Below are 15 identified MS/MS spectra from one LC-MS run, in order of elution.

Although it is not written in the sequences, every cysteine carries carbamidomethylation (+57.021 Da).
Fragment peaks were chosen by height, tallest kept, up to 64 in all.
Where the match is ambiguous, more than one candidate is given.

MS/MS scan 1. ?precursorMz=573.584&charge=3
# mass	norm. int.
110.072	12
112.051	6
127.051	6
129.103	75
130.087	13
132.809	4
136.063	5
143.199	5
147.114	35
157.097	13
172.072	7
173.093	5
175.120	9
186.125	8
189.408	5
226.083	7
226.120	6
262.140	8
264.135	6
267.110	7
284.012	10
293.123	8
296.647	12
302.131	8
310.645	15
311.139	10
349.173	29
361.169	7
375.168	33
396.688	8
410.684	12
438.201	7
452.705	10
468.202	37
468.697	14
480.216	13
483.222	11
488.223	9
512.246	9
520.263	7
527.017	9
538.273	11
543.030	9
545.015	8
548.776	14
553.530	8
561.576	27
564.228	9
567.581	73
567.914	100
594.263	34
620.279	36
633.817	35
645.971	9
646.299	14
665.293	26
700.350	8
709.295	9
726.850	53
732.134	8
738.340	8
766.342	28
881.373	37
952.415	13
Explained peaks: 147.11 y1 +K, 262.14 y2 +D, 349.17 y3 +S, 480.22 y4 +M, 594.26 y5 +N, 665.29 y6 +A, 766.34 y7 +T, 881.37 y8 +D, 952.42 y9 +A, 738.34 y13(2+), 129.10 y1-H2O, 130.09 y1-NH3, 226.08 b2-H2O, 483.22 b4-H2O, 620.28 b5-H2O, 310.65 b5-H2O(2+), 311.14 b5-NH3(2+), 375.17 b6-H2O(2+), 410.68 b7-H2O(2+), 468.20 b8-H2O(2+), 468.70 b8-NH3(2+), 567.58 precursor-H2O(3+), 567.91 precursor-NH3(3+), 173.09 int TA, 267.11 int EH, 110.07 imm H
Likeliest peptide: ENKEHEADTANMSDK (99%)
Precursor neutral mass: 1717.730 Da; Stretches of unproven order: E1-N2, K3-E6

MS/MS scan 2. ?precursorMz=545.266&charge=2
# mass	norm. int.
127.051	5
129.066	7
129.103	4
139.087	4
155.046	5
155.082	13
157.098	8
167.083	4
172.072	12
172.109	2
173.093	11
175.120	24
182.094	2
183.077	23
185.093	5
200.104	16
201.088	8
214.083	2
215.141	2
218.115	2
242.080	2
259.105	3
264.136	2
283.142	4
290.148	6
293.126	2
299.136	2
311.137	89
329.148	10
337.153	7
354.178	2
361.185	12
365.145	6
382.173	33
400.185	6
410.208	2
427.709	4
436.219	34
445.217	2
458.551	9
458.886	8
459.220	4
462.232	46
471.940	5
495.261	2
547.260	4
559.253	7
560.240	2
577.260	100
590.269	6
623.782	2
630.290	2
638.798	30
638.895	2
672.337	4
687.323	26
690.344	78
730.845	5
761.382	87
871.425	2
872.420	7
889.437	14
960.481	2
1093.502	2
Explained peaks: 175.12 y1 +R, 290.15 y2 +D, 361.19 y3 +A, 462.23 y4 +T, 577.26 y5 +D, 690.34 y6 +L, 761.38 y7 +A, 889.44 y8 +Q, 960.48 y9 +A, 201.09 b2 +EA, 329.15 b3 +Q, 400.19 b4 +A, 559.25 y5-H2O, 560.24 y5-NH3, 672.34 y6-H2O, 871.43 y8-H2O, 872.42 y8-NH3, 436.22 y8-H2O(2+), 183.08 b2-H2O, 311.14 b3-H2O, 382.17 b4-H2O, 495.26 b5-H2O, 173.09 a2, 172.11 int AQ-CO, 200.10 int AQ
Likeliest peptide: EAQALDTADR (99%)
Precursor neutral mass: 1088.517 Da; Stretches of unproven order: none

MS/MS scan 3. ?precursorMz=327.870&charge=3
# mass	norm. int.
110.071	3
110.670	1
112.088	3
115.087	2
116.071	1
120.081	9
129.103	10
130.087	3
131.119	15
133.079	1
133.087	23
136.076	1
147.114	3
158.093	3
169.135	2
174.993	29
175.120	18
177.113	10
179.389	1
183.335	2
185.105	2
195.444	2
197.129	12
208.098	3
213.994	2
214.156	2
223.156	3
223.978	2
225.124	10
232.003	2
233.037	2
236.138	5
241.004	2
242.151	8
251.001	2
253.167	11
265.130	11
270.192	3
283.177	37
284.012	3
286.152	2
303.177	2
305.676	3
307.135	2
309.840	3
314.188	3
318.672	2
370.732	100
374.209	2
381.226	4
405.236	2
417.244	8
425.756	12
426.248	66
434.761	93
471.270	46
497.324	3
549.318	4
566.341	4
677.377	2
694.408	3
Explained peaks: 175.12 y1 +R, 303.18 y2 +Q, 471.27 y4 +PA, 236.14 y4(2+), 314.19 y5(2+) +R, 370.73 y6(2+) +L, 434.76 y7(2+) +Q, 242.15 b2 +LQ, 158.09 y1-NH3, 286.15 y2-NH3, 305.68 y5-NH3(2+), 426.25 y7-NH3(2+), 225.12 b2-NH3, 214.16 a2, 270.19 int LR, 112.09 imm R-NH3
Likeliest peptide: LQLRPAQR (90%)
Precursor neutral mass: 980.588 Da; Stretches of unproven order: P5-A6

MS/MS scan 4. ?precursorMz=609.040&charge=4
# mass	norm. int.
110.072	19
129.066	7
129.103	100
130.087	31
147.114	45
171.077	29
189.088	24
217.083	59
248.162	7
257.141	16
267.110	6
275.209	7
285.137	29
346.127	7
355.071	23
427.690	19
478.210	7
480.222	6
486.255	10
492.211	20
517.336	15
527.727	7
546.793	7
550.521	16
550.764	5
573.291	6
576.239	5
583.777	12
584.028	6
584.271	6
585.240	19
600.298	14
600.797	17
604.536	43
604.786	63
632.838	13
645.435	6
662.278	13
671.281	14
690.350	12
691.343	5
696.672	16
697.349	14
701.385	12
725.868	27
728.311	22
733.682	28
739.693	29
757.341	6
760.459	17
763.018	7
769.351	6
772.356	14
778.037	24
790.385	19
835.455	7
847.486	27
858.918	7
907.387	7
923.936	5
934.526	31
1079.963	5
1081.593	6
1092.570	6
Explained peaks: 147.11 y1 +K, 275.21 y2 +K, 517.34 y4 +EL, 645.44 y5 +K, 760.46 y6 +D, 847.49 y7 +S, 1092.57 y9 +NM, 546.79 y9(2+), 632.84 y11(2+) +TA, 690.35 y12(2+) +D, 725.87 y13(2+) +A, 790.39 y14(2+) +E, 858.92 y15(2+) +H, 696.67 y18(3+) +NKE, 739.69 y19(3+) +E, 778.04 y20(3+) +D, 583.78 y20(4+), 217.08 b2 +TD, 346.13 b3 +E, 427.69 b7(2+), 492.21 b8(2+) +E, 527.73 b9(2+) +A, 585.24 b10(2+) +D, 671.28 b12(2+) +TA, 728.31 b13(2+) +N, 1079.96 b19(2+), 763.02 b20(3+) +K, 129.10 y1-H2O, 130.09 y1-NH3, 576.24 b10-H2O(2+), 662.28 b12-H2O(2+), 189.09 a2, 604.54 precursor-H2O(4+), 604.79 precursor-NH3(4+), 267.11 int EH, 486.26 int DKEL, 110.07 imm H, 584.03 y20(4+) iso1
Likeliest peptide: TDENKEHEADTANMSDKELKK (99%)
Precursor neutral mass: 2432.131 Da; Stretches of unproven order: N4-E6, T11-A12, E18-L19

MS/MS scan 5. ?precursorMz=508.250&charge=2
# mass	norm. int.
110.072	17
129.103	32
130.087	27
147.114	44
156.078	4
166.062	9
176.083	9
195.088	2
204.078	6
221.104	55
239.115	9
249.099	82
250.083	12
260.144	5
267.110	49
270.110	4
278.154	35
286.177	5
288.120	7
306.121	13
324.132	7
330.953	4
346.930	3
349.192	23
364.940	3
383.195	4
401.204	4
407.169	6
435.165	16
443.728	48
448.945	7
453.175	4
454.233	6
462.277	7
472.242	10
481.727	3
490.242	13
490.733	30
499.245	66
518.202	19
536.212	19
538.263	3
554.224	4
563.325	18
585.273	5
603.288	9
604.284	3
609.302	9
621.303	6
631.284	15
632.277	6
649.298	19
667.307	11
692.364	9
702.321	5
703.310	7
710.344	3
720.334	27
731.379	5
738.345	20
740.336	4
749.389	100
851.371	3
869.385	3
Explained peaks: 147.11 y1 +K, 278.15 y2 +M, 349.19 y3 +A, 462.28 y4 +L, 563.33 y5 +T, 692.36 y6 +E, 749.39 y7 +G, 443.73 y8(2+) +H, 267.11 b2 +EH, 324.13 b3 +G, 453.18 b4 +E, 554.22 b5 +T, 667.31 b6 +L, 738.35 b7 +A, 869.39 b8 +M, 129.10 y1-H2O, 130.09 y1-NH3, 260.14 y2-H2O, 731.38 y7-H2O, 249.10 b2-H2O, 306.12 b3-H2O, 435.17 b4-H2O, 536.21 b5-H2O, 649.30 b6-H2O, 720.33 b7-H2O, 851.37 b8-H2O, 239.12 a2, 499.25 precursor-H2O(2+), 195.09 int HG, 270.11 int GET-H2O, 286.18 int TLA, 288.12 int GET, 401.20 int GETL, 110.07 imm H
Likeliest peptide: EHGETLAMK (99%)
Precursor neutral mass: 1014.485 Da; Stretches of unproven order: none

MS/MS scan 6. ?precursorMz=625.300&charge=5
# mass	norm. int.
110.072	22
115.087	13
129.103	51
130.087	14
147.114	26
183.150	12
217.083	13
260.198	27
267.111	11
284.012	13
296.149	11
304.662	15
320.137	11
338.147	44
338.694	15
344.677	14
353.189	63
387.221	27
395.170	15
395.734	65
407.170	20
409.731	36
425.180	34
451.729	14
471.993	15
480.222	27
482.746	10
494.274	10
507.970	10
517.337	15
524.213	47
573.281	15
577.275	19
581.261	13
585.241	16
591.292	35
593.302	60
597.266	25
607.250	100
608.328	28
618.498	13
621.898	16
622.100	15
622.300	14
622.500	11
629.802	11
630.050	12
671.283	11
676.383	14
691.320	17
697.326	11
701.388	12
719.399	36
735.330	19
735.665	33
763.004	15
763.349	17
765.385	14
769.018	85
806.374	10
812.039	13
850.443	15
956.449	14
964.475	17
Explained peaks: 147.11 y1 +K, 260.20 y2 +L, 517.34 y4 +KE, 719.40 y6 +SD, 850.44 y7 +M, 964.48 y8 +N, 482.75 y8(2+), 735.33 y19(3+), 769.02 y20(3+) +T, 494.27 b4, 304.66 b5(2+) +N, 353.19 b6(2+) +P, 409.73 b7(2+) +L, 129.10 y1-H2O, 130.09 y1-NH3, 701.39 y6-H2O, 591.29 b5-NH3, 296.15 b5-NH3(2+), 344.68 b6-NH3(2+), 573.28 b10-H2O(2+), 621.90 precursor-NH3(5+), 320.14 int HEA-H2O, 338.15 int HEA, 480.22 int LHDN, 110.07 imm H, 622.10 precursor-NH3(5+) iso1, 622.30 precursor-NH3(5+) iso2, 622.50 precursor-NH3(5+) iso3, 735.67 y19(3+) iso1
Likeliest peptide: KLHDNPLTDENKEHEADTANMSDKELK (90%)
Precursor neutral mass: 3121.464 Da; Stretches of unproven order: K1-D4, D9-A19, S22-D23, K24-E25

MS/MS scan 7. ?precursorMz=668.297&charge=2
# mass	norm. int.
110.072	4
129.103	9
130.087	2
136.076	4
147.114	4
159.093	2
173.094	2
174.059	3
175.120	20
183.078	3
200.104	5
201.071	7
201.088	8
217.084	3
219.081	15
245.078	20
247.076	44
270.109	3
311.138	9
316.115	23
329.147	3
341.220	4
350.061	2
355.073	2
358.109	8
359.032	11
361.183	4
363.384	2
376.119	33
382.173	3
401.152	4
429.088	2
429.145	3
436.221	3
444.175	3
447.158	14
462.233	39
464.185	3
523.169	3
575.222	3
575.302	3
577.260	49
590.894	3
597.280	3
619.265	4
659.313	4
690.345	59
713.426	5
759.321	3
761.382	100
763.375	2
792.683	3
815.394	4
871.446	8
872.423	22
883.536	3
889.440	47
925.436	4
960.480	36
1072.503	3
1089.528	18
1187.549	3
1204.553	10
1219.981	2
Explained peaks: 175.12 y1 +R, 361.18 y3 +AD, 462.23 y4 +T, 577.26 y5 +D, 690.35 y6 +L, 761.38 y7 +A, 889.44 y8 +Q, 960.48 y9 +A, 1089.53 y10 +E, 1204.55 y11 +D, 247.08 b2 +MD, 376.12 b3 +E, 447.16 b4 +A, 872.42 y8-NH3, 436.22 y8-H2O(2+), 1072.50 y10-NH3, 358.11 b3-H2O, 429.15 b4-H2O, 219.08 a2, 173.09 int TA, 183.08 int EA-H2O, 200.10 int AQ, 201.09 int EA, 217.08 int DT, 245.08 int DE, 311.14 int EAQ-H2O, 316.12 int DEA, 329.15 int EAQ, 444.18 int DEAQ
Likeliest peptide: MDEAQALDTADR (99%)
Precursor neutral mass: 1334.579 Da; Stretches of unproven order: A10-D11

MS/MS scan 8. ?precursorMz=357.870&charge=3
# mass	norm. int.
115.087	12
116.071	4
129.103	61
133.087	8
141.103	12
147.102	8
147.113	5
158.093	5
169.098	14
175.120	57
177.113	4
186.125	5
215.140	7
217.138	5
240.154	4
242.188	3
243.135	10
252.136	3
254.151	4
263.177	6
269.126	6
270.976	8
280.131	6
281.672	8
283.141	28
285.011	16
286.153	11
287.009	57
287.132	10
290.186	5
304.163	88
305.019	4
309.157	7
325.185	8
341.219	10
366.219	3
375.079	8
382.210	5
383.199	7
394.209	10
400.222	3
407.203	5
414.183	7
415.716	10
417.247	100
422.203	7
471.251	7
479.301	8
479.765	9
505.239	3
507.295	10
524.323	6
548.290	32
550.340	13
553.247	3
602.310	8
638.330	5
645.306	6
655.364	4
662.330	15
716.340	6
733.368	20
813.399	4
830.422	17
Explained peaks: 175.12 y1 +R, 304.16 y2 +E, 417.25 y3 +L, 548.29 y4 +M, 662.33 y5 +N, 733.37 y6 +A, 830.42 y7 +P, 415.72 y7(2+), 479.77 y8(2+) +K, 242.19 b2 +LK, 524.32 b5 +PAN, 655.36 b6 +M, 158.09 y1-NH3, 286.15 y2-H2O, 400.22 y3-NH3, 645.31 y5-NH3, 716.34 y6-NH3, 813.40 y7-NH3, 407.20 y7-NH3(2+), 471.25 y8-NH3(2+), 507.30 b5-NH3, 254.15 b5-NH3(2+), 638.33 b6-NH3, 141.10 int PA-CO, 169.10 int PA, 215.14 int LE-CO, 243.14 int LE, 283.14 int PAN, 414.18 int PANM
Likeliest peptide: LKPANMLER (90%)
Precursor neutral mass: 1070.588 Da; Stretches of unproven order: none

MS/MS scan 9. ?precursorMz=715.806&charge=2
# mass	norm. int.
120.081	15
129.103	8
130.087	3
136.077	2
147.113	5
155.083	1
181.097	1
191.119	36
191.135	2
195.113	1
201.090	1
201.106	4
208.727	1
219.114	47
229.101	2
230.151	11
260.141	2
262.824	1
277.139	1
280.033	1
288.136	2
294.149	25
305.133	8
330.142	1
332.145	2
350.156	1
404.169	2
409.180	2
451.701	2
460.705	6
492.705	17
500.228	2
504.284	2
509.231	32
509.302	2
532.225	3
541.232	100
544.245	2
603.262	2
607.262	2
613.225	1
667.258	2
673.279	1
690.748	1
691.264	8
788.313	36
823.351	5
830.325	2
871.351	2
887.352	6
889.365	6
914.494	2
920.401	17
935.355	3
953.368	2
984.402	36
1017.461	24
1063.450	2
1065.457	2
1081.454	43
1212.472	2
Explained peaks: 147.11 y1 +K, 294.15 y2 +M[Oxidation], 409.18 y3 +D, 667.26 y5 +EE, 830.33 y6 +Y, 887.35 y7 +G, 984.40 y8 +P, 492.71 y8(2+), 1081.45 y9 +P, 541.23 y9(2+), 219.11 b2 +AF, 350.16 b3 +M, 129.10 y1-H2O, 130.09 y1-NH3, 230.15 y2-CH4SO, 603.26 y5-CH4SO, 823.35 y7-CH4SO, 920.40 y8-CH4SO, 460.71 y8-CH4SO(2+), 1017.46 y9-CH4SO, 1063.45 y9-H2O, 509.23 y9-CH4SO(2+), 532.23 y9-H2O(2+), 332.15 b3-H2O, 191.12 a2, 155.08 int PG, 195.11 int PP, 201.11 int MP-CO, 229.10 int MP, 544.25 int PPGYE, 691.26 int PGYEED, 120.08 imm F, 136.08 imm Y
Likeliest peptide: AFMPPGYEEDM[Oxidation]K (99%)
Precursor neutral mass: 1429.597 Da; Stretches of unproven order: A1-F2

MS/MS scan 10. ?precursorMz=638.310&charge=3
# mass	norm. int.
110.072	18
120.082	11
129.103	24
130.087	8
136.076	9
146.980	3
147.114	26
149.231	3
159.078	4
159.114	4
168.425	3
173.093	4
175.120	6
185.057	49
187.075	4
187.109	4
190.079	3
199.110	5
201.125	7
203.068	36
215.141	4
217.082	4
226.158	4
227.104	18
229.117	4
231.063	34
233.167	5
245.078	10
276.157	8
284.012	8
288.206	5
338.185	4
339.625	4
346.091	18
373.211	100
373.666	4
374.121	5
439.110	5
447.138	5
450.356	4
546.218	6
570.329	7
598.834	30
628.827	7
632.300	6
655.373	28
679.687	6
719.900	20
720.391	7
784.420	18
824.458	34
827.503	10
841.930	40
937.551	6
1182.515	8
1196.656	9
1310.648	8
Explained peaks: 147.11 y1 +K, 276.16 y2 +E, 373.21 y3 +P, 187.11 y3(2+), 570.33 y10(2+), 1196.66 y11 +G, 598.83 y11(2+), 655.37 y12(2+) +I, 719.90 y13(2+) +E, 784.42 y14(2+) +E, 841.93 y15(2+) +D, 231.06 b2 +DD, 346.09 b3 +D, 129.10 y1-H2O, 130.09 y1-NH3, 203.07 a2, 632.30 precursor-H2O(3+), 199.11 int PE-CO, 217.08 int DE-CO, 226.16 int PK, 227.10 int PE, 245.08 int DE, 374.12 int DEE
Likeliest peptide: DDDEEIGGPKEELIPEK (99%)
Precursor neutral mass: 1911.908 Da; Stretches of unproven order: G8-I14

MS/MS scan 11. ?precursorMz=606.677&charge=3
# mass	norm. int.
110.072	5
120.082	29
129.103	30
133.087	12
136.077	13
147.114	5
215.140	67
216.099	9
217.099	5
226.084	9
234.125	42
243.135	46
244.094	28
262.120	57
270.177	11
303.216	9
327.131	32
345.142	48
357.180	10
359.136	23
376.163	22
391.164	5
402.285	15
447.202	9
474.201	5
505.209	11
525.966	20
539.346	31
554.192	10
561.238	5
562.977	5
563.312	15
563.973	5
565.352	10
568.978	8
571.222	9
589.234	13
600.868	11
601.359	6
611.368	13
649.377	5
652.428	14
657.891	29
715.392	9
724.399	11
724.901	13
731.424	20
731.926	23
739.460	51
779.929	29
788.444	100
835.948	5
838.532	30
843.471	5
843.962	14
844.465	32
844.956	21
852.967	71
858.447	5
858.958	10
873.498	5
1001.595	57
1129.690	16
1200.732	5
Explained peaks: 147.11 y1 +K, 303.22 y2 +R, 402.29 y3 +V, 539.35 y4 +H, 270.18 y4(2+), 652.43 y5 +L, 739.46 y6 +S, 838.53 y7 +V, 1001.60 y8 +Y, 1129.69 y9 +K, 565.35 y9(2+), 1200.73 y10 +A, 600.87 y10(2+), 657.89 y11(2+) +N, 731.42 y12(2+) +F, 788.44 y13(2+) +N, 525.97 y13(3+), 852.97 y14(2+) +E, 568.98 y14(3+), 243.14 b2 +IE, 357.18 b3 +N, 129.10 y1-H2O, 649.38 y11-NH3(2+), 779.93 y13-NH3(2+), 843.96 y14-H2O(2+), 844.47 y14-NH3(2+), 215.14 a2, 216.10 int EN-CO, 226.08 int EN-H2O, 234.13 int NF-CO, 244.09 int EN, 262.12 int NF, 376.16 int NFN, 391.16 int ENF, 447.20 int NFNA, 505.21 int ENFN, 110.07 imm H, 120.08 imm F, 136.08 imm Y, 731.93 y12(2+) iso1
Likeliest peptide: IENFNAKYVSLHVRK (99%)
Precursor neutral mass: 1817.009 Da; Stretches of unproven order: none

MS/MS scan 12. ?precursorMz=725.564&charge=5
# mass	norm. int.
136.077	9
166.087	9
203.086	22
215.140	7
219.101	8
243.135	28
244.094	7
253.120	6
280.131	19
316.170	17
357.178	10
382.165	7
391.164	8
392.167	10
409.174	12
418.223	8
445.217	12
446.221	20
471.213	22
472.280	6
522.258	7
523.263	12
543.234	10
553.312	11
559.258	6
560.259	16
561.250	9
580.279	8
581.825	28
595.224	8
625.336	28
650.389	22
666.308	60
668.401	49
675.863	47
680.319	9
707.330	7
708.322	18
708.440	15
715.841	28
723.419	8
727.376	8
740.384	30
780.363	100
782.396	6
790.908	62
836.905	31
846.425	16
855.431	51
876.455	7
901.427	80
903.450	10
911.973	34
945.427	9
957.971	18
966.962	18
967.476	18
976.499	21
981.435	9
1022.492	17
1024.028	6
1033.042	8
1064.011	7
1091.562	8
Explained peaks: 723.42 y6, 553.31 y9(2+) +PER, 581.83 y10(2+) +G, 625.34 y11(2+) +S, 675.86 y12(2+) +T, 740.38 y13(2+) +E, 790.91 y14(2+) +T, 855.43 y15(2+) +E, 911.97 y16(2+) +L, 976.50 y17(2+) +E, 1033.04 y18(2+) +L, 243.14 b6(3+), 580.28 b10(2+), 666.31 b12(2+) +GD, 715.84 b13(2+) +V, 780.36 b14(2+) +E, 836.91 b15(2+) +L, 901.43 b16(2+) +E, 957.97 b17(2+) +L, 1022.49 b18(2+) +E, 782.40 y14-NH3(2+), 846.43 y15-H2O(2+), 1024.03 y18-H2O(2+), 707.33 b13-NH3(2+), 1064.01 b19-H2O(2+), 203.09 int MA
Likeliest peptide: RRGEIDMATEGDVELELETETSGPERPPEKPR (90%)
Precursor neutral mass: 3622.784 Da; Stretches of unproven order: R1-D6, M7-E10, G11-D12, P24-R26, P27-R32

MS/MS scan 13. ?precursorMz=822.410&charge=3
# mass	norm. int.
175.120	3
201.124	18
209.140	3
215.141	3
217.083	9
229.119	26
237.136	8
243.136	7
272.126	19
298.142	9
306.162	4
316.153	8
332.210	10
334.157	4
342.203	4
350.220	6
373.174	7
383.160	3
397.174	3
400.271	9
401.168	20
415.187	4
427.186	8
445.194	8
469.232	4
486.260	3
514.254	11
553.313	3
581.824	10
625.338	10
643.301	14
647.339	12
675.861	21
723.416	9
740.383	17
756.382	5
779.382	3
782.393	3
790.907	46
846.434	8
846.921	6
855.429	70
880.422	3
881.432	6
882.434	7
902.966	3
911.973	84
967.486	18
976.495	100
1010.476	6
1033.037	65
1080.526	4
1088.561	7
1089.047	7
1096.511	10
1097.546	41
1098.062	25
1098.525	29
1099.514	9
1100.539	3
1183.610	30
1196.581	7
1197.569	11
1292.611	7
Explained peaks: 175.12 y1 +R, 400.27 y3 +KP, 723.42 y6 +PPE, 553.31 y9(2+) +PER, 581.82 y10(2+) +G, 625.34 y11(2+) +S, 675.86 y12(2+) +T, 740.38 y13(2+) +E, 790.91 y14(2+) +T, 855.43 y15(2+) +E, 911.97 y16(2+) +L, 976.50 y17(2+) +E, 1033.04 y18(2+) +L, 272.13 b3 +GDV, 401.17 b4 +E, 514.25 b5 +L, 643.30 b6 +E, 756.38 b7 +L, 1097.55 b20(2+), 782.39 y14-NH3(2+), 846.43 y15-H2O(2+), 846.92 y15-NH3(2+), 902.97 y16-H2O(2+), 967.49 y17-H2O(2+), 1088.56 y19-H2O(2+), 1089.05 y19-NH3(2+), 383.16 b4-H2O, 373.17 a4, 486.26 a5, 201.12 int VE-CO, 215.14 int EL-CO, 229.12 int VE, 243.14 int EL, 342.20 int VEL
Likeliest peptide: GDVELELETETSGPERPPEKPR (90%)
Precursor neutral mass: 2464.208 Da; Stretches of unproven order: G1-V3, P14-R16, P17-E19

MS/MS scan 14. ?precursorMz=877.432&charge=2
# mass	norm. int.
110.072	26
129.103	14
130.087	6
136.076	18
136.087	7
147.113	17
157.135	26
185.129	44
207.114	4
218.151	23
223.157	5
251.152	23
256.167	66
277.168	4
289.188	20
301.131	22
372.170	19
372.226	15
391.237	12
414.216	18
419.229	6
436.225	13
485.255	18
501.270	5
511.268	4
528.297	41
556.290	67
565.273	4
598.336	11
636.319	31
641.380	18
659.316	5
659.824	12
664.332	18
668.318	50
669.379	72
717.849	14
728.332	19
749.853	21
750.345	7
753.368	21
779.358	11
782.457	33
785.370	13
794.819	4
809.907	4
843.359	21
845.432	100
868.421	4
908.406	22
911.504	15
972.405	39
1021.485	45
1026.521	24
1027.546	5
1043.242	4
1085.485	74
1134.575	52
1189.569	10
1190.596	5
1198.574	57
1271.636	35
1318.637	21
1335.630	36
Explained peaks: 147.11 y1 +K, 218.15 y2 +A, 289.19 y3 +A, 436.23 y4 +M[Oxidation], 565.27 y5 +E, 728.33 y6 +Y, 843.36 y7 +D, 972.41 y8 +E, 1085.49 y9 +L, 1198.57 y10 +L, 1335.63 y11 +H, 668.32 y11(2+), 749.85 y12(2+) +Y, 785.37 y13(2+) +A, 185.13 b2 +AI, 256.17 b3 +A, 419.23 b4 +Y, 556.29 b5 +H, 669.38 b6 +L, 782.46 b7 +L, 911.50 b8 +E, 1026.52 b9 +D, 1318.64 b11 +YE, 659.82 b11(2+), 129.10 y1-H2O, 130.09 y1-NH3, 372.23 y4-CH4SO, 501.27 y5-CH4SO, 664.33 y6-CH4SO, 779.36 y7-CH4SO, 908.41 y8-CH4SO, 1021.49 y9-CH4SO, 1134.58 y10-CH4SO, 1271.64 y11-CH4SO, 636.32 y11-CH4SO(2+), 659.32 y11-H2O(2+), 717.85 y12-CH4SO(2+), 753.37 y13-CH4SO(2+), 157.14 a2, 391.24 a4, 528.30 a5, 641.38 a6, 845.43 precursor-CH4SO(2+), 868.42 precursor-H2O(2+), 223.16 int HL-CO, 251.15 int HL, 301.13 int YH, 372.17 int AYH, 414.22 int YHL, 485.26 int IAYH, 110.07 imm H, 136.08 imm Y
Likeliest peptide: AIAYHLLEDYEM[Oxidation]AAK (99%)
Precursor neutral mass: 1752.849 Da; Stretches of unproven order: A1-I2

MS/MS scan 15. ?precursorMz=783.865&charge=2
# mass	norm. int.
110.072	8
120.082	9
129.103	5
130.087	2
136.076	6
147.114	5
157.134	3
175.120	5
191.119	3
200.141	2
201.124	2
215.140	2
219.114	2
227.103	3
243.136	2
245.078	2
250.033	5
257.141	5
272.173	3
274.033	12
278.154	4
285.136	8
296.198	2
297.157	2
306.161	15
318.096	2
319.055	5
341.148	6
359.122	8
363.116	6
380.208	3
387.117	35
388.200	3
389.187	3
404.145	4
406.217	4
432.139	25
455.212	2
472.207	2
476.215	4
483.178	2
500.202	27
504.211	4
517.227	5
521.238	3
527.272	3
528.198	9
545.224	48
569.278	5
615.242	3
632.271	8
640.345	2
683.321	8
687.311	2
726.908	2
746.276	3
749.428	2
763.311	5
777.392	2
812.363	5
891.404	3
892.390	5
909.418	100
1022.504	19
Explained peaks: 147.11 y1 +K, 278.15 y2 +M, 406.22 y3 +Q, 569.28 y4 +Y, 683.32 y5 +N, 812.36 y6 +E, 909.42 y7 +P, 455.21 y7(2+), 1022.50 y8 +L, 129.10 y1-H2O, 130.09 y1-NH3, 388.20 y3-H2O, 389.19 y3-NH3, 891.40 y7-H2O, 892.39 y7-NH3, 341.15 int PEN, 504.21 int PENY, 632.27 int PENYQ, 763.31 int PENYQM, 136.08 imm Y
Likeliest peptide: [Carbamyl]-N[Deamidated]LLCLPENYQMK (85%) / none of these (15%)
Precursor neutral mass: 1565.715 Da; Stretches of unproven order: N1-C4

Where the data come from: Organism(s): Homo sapiens. How were the ions fragmented? By HCD.